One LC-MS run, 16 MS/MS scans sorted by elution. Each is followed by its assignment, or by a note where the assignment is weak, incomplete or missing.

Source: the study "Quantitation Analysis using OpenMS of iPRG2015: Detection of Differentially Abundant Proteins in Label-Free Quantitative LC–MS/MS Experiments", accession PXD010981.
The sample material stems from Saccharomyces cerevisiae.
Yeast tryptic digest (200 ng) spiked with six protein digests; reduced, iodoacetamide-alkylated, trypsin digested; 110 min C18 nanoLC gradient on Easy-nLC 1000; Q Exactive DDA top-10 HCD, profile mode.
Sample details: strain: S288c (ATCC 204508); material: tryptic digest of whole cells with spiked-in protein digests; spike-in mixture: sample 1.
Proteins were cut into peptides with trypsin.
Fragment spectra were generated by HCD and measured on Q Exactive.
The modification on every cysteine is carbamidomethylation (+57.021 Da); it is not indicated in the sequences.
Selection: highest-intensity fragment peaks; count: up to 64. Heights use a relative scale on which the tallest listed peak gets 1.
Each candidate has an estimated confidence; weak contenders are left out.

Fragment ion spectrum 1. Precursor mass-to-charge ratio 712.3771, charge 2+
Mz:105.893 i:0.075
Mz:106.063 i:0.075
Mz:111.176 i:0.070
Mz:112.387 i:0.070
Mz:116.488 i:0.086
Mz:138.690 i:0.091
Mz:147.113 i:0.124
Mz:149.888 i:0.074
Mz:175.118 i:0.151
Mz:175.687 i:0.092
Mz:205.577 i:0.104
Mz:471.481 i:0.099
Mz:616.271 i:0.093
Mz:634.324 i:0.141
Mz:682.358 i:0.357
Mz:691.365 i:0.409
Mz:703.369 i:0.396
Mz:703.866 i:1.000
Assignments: no ion series assigned
Ranked matches: not identified

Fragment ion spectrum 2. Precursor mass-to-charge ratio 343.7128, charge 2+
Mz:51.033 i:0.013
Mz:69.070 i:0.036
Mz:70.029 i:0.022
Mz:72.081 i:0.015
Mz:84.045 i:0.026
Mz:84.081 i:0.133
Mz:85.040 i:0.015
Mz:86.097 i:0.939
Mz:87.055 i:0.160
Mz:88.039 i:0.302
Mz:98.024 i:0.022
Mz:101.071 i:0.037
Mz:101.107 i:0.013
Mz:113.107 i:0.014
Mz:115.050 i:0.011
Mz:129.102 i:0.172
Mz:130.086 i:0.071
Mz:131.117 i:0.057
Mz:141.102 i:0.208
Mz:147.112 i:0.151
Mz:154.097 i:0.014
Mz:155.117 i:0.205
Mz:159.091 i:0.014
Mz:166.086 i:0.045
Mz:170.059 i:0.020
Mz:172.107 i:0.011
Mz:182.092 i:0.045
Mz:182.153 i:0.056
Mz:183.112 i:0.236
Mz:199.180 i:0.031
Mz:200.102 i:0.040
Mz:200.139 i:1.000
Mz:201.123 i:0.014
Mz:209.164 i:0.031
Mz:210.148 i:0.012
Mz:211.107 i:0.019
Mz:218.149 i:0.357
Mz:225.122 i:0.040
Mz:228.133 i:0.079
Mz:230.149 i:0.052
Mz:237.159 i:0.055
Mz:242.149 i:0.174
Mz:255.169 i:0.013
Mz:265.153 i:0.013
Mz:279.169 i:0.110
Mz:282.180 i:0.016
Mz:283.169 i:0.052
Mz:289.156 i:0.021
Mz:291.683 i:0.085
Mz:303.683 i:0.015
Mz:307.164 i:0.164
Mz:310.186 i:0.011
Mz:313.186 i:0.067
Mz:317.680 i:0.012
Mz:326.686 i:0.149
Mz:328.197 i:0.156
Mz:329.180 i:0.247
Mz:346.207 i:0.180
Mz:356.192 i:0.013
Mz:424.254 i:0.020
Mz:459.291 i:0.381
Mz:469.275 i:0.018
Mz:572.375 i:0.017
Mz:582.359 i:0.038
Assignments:
84.081,immonium K-NH3
86.097,immonium L/I
87.055,a1
101.107,immonium K
129.102,y1-H2O
130.086,y1-NH3
147.112,y1
200.102,internal AAG
200.139,a2
211.107,b2-NH3
228.133,b2
230.149,y5^2+
313.186,internal IAAG
328.197,y4-H2O
329.180,y4-NH3
346.207,y4
459.291,y5
572.375,y6
Ranked matches:
- NLIAAGK	uncertain

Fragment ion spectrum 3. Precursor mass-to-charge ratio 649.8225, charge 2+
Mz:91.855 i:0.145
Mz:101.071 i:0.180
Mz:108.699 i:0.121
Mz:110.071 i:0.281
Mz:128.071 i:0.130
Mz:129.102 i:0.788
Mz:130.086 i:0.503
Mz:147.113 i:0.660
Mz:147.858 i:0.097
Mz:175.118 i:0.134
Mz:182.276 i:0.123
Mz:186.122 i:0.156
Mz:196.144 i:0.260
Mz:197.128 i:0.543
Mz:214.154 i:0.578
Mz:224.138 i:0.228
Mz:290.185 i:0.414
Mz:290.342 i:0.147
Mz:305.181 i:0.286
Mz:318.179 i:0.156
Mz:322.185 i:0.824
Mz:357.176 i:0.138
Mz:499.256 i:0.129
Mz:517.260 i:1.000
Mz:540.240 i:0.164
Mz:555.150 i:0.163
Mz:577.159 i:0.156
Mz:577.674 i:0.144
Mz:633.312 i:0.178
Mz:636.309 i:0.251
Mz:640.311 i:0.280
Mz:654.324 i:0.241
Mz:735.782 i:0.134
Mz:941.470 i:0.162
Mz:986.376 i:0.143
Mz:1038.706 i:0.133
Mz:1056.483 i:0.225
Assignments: no ion series assigned
Ranked matches: no reliable match

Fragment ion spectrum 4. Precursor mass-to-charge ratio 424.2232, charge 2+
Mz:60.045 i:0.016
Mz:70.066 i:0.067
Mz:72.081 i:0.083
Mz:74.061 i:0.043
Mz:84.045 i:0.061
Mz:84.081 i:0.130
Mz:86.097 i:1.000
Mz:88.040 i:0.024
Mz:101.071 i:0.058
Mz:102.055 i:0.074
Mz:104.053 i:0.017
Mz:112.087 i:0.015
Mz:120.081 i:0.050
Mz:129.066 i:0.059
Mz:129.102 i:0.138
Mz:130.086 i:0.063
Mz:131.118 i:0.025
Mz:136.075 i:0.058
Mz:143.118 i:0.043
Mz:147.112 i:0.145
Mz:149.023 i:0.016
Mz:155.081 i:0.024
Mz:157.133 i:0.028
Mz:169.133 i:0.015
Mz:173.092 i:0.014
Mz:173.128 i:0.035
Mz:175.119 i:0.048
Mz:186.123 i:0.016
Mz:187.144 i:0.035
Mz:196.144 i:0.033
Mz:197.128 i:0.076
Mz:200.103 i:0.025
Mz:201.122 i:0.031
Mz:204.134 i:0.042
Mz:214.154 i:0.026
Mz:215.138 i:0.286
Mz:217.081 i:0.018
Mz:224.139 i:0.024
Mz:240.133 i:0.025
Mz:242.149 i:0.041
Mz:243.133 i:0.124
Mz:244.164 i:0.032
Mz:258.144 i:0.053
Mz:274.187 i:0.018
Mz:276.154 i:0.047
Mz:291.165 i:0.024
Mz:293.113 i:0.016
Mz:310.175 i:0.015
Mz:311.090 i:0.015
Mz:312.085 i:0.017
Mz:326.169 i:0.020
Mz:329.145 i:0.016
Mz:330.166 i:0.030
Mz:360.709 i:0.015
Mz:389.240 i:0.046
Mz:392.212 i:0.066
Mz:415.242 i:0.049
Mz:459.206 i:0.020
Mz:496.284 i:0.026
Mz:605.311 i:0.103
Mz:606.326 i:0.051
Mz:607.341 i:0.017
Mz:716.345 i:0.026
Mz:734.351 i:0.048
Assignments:
74.061,immonium T
84.045,immonium E-H2O
84.081,immonium K-NH3
86.097,immonium L/I
88.040,immonium D
102.055,immonium E
129.102,y1-H2O
130.086,y1-NH3
147.112,y1
215.138,a2
217.081,internal TD
243.133,b2
258.144,y2-H2O
276.154,y2
326.169,b3-H2O
330.166,internal TDL
389.240,y3
459.206,b4
605.311,y5
716.345,y6-H2O
734.351,y6
Ranked matches:
- LETDLEK	favoured

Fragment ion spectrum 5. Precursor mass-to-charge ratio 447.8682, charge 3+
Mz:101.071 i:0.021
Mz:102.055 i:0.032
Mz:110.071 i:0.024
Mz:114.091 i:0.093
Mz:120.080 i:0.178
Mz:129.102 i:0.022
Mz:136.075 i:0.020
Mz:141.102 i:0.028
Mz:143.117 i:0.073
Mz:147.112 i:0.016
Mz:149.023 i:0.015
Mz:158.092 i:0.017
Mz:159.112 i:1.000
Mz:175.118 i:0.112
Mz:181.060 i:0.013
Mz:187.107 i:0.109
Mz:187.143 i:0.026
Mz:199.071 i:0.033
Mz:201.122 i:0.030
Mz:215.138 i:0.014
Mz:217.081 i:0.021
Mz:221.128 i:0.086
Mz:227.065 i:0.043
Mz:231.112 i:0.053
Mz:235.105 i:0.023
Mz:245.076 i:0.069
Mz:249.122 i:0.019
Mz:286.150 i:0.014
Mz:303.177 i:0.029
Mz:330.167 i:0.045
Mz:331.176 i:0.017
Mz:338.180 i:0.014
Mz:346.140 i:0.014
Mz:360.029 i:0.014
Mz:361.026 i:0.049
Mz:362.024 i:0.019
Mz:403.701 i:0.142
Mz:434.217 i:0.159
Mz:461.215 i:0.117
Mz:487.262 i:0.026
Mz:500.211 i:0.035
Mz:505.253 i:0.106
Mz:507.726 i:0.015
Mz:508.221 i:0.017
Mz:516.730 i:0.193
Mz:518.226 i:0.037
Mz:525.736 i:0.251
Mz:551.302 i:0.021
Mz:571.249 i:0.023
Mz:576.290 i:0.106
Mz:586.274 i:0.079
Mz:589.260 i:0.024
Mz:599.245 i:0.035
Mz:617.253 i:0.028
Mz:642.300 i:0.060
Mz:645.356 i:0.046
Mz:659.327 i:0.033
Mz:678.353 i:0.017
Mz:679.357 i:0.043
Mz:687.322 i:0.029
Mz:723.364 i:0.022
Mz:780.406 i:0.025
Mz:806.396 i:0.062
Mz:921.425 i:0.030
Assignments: no ion series assigned
Ranked matches: unidentified

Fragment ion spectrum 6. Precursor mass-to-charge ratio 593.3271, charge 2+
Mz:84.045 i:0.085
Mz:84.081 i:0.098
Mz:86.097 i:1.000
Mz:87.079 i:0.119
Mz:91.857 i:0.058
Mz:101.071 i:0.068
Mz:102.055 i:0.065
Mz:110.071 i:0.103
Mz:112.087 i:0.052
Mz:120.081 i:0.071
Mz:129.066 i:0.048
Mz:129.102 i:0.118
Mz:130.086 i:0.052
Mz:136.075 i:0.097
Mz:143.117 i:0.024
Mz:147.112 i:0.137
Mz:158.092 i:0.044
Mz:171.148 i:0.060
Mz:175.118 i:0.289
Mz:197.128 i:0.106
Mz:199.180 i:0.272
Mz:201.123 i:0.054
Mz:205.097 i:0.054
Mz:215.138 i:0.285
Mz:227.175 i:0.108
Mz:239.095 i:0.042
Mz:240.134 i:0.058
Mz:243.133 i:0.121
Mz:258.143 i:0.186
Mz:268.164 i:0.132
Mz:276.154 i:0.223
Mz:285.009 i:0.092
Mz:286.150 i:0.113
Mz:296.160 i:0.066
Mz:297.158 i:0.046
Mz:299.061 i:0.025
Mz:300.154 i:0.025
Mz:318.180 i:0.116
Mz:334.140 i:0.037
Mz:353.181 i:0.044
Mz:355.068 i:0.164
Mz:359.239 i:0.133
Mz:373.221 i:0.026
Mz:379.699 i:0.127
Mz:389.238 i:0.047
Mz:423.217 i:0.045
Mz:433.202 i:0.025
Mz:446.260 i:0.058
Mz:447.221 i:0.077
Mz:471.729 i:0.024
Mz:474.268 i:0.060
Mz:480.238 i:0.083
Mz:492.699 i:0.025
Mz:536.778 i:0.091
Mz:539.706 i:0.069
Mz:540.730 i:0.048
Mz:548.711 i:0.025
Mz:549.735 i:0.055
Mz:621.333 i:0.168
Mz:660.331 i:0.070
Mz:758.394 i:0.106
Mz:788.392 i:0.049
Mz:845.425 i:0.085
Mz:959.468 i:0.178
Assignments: no ion series assigned
Ranked matches: not identified

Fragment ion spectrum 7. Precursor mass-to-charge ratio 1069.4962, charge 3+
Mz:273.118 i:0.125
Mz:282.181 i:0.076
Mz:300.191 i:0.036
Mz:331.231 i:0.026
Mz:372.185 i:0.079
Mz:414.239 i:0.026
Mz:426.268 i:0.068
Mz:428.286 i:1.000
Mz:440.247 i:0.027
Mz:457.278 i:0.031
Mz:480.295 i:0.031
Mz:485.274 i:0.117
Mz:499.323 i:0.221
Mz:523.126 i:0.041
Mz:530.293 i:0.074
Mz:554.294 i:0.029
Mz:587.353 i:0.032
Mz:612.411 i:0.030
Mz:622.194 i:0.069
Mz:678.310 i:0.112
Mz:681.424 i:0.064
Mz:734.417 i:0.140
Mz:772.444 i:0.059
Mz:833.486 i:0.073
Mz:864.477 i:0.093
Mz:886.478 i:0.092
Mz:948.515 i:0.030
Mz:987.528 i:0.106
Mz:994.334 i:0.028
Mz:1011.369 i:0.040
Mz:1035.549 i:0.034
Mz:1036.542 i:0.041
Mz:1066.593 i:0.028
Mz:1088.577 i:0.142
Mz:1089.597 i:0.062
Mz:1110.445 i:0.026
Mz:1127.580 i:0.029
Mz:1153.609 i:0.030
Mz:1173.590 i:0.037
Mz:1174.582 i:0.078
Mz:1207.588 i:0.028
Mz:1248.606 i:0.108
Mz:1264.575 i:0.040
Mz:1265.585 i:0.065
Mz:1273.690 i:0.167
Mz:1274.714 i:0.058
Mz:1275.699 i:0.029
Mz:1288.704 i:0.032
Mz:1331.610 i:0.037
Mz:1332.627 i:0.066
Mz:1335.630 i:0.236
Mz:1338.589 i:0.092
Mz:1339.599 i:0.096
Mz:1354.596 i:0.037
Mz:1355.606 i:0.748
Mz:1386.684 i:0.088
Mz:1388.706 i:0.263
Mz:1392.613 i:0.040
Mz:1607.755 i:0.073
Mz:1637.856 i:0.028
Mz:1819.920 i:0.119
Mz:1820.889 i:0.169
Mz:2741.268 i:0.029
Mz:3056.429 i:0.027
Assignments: no ion series assigned
Ranked matches: no reliable match

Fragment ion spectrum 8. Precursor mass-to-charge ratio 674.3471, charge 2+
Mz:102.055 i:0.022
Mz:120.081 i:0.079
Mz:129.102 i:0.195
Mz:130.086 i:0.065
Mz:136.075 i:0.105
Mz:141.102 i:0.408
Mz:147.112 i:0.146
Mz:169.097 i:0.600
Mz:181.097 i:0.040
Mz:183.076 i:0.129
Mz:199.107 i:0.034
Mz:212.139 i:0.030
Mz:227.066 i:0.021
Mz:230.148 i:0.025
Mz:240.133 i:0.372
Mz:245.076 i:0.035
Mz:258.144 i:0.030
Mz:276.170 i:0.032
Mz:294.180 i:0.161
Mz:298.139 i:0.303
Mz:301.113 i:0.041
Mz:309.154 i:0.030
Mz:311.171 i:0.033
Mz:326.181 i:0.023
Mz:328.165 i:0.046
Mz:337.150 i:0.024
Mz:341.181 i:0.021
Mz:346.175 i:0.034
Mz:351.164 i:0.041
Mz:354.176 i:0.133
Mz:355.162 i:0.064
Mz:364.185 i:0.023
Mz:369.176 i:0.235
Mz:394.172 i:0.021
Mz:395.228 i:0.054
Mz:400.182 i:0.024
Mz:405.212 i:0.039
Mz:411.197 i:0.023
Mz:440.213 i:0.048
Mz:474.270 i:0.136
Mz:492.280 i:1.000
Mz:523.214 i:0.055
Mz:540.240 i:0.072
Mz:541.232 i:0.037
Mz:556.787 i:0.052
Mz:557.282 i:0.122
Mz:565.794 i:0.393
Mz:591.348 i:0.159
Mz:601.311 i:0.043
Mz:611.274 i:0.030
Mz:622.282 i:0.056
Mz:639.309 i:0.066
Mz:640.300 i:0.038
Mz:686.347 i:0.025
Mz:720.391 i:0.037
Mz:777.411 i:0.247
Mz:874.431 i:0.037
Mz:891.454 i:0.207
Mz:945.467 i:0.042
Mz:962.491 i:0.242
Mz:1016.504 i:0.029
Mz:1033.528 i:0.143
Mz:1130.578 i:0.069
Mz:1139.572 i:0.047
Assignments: no ion series assigned
Ranked matches: no reliable match

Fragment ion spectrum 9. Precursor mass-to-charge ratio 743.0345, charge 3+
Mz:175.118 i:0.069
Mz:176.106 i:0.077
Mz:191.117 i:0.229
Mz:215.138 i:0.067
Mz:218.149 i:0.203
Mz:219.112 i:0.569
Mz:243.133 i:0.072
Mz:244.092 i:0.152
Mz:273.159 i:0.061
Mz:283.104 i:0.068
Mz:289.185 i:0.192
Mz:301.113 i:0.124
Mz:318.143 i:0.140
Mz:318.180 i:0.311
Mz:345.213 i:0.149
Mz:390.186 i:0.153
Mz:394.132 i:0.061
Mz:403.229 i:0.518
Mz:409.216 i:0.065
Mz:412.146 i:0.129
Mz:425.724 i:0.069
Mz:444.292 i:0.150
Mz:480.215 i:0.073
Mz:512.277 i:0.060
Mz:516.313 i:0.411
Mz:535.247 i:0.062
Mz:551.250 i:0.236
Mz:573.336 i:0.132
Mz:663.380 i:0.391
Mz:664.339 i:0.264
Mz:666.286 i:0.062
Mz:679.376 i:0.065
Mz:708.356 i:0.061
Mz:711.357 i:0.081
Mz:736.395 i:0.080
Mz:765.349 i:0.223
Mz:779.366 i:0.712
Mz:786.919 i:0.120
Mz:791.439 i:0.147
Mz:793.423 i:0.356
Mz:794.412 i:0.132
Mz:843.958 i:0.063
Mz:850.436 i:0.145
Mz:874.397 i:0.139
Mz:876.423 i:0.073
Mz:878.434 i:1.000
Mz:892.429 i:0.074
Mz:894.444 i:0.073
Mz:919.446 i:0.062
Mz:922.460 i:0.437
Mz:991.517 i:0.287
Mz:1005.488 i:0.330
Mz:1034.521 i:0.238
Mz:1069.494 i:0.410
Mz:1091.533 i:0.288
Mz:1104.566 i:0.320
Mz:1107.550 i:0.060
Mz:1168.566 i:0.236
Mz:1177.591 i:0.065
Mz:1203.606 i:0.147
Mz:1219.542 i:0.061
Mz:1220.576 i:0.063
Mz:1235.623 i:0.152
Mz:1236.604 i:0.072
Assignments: no ion series assigned
Ranked matches: unidentified

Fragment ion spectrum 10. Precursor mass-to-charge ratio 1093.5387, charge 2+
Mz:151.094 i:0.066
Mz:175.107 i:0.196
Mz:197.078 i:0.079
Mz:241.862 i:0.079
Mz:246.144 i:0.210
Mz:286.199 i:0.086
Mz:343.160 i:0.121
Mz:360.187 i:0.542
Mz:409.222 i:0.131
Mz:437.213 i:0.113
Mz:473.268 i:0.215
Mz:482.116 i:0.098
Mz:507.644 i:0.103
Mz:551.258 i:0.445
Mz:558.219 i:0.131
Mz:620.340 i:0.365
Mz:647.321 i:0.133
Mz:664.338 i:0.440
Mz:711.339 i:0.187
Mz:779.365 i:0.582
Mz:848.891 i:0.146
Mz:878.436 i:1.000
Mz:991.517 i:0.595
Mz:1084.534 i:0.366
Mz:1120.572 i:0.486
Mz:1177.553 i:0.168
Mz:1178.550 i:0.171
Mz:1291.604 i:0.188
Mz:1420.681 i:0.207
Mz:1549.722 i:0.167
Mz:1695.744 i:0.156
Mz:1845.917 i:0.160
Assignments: no ion series assigned
Ranked matches: unassigned

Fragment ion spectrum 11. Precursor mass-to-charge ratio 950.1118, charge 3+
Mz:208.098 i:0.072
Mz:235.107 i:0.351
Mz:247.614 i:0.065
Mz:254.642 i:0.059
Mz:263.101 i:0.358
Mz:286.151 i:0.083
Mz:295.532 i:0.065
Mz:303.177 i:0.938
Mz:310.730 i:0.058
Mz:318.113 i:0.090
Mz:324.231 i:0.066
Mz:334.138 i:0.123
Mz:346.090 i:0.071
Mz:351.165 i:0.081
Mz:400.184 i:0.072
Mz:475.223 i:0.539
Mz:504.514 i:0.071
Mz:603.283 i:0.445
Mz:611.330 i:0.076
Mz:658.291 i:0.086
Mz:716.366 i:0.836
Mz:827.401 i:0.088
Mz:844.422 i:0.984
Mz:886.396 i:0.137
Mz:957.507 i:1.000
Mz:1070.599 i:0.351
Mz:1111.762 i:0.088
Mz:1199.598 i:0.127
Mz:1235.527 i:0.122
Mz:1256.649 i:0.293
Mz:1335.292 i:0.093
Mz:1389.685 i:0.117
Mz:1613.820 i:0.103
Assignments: no ion series assigned
Ranked matches: no confident match

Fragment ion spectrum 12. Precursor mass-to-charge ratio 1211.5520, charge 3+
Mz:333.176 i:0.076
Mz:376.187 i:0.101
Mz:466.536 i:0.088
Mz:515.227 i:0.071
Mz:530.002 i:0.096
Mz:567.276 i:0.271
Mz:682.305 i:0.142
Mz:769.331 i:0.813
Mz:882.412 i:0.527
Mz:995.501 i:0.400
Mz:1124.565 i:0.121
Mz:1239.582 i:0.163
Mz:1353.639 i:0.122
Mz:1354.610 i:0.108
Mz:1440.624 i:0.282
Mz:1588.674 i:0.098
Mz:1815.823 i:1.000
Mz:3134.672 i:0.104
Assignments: no ion series assigned
Ranked matches: unidentified

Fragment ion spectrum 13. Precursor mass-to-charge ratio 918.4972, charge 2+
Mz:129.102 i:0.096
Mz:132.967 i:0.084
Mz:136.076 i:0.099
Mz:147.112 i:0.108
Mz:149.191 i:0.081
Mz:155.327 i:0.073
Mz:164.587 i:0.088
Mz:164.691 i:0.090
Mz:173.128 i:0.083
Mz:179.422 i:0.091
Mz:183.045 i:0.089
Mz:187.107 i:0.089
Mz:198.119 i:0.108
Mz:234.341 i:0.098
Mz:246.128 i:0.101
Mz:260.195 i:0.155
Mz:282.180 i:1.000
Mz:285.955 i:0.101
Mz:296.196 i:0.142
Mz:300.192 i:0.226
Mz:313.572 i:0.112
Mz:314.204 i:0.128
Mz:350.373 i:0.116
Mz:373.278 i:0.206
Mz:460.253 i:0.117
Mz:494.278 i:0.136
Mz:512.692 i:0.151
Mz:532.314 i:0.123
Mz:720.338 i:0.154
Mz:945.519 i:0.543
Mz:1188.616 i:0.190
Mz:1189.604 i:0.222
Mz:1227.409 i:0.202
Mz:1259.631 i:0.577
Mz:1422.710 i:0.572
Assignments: no ion series assigned
Ranked matches: no confident match

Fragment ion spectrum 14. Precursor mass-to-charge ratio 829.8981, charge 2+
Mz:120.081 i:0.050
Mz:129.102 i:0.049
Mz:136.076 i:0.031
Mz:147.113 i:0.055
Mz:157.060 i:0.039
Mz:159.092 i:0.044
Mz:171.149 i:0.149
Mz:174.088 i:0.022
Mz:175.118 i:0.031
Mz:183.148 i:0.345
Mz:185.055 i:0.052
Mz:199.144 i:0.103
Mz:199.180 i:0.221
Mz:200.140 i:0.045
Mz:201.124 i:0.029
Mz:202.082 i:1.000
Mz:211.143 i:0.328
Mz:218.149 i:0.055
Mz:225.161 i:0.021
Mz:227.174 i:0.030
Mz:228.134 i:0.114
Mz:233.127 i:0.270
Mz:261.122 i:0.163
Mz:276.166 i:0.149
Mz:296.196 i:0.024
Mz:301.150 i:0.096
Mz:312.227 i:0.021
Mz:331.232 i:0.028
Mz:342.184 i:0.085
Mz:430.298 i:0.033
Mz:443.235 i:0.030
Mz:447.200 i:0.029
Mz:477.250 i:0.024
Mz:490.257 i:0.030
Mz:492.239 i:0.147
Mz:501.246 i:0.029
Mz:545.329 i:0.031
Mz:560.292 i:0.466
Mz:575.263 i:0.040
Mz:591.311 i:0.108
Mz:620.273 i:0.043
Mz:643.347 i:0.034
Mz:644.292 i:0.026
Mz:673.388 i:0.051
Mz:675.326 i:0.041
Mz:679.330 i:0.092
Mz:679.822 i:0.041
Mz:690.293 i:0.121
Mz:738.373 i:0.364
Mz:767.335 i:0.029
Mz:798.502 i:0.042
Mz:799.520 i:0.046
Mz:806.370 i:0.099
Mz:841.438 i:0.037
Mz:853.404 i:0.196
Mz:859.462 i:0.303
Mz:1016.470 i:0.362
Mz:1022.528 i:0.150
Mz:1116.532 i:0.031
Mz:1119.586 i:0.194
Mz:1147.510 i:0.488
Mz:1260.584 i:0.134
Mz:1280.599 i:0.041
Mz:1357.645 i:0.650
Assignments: no ion series assigned
Ranked matches: no peptide assigned

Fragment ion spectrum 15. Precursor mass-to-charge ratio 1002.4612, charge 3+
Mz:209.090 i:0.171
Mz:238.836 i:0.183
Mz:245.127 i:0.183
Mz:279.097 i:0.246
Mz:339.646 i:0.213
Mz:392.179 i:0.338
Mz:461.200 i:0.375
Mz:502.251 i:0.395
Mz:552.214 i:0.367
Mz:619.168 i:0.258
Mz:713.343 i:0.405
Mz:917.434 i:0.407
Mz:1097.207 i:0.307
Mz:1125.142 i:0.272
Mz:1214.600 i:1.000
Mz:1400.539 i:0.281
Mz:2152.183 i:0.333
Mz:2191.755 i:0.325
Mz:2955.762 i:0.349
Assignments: no ion series assigned
Ranked matches: not identified

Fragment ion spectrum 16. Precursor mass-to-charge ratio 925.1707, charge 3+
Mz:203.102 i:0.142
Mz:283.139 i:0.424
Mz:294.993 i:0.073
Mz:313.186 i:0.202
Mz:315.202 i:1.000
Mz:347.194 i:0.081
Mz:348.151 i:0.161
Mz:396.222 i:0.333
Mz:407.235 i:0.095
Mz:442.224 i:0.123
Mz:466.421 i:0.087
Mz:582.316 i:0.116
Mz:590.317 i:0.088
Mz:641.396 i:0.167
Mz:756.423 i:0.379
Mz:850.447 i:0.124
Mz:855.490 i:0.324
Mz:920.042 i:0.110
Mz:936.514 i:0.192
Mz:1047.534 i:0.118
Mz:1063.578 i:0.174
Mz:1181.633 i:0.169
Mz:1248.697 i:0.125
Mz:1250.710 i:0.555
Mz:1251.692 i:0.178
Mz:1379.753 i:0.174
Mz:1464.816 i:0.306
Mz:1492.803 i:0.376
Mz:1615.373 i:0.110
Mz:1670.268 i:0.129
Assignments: no ion series assigned
Ranked matches: no reliable match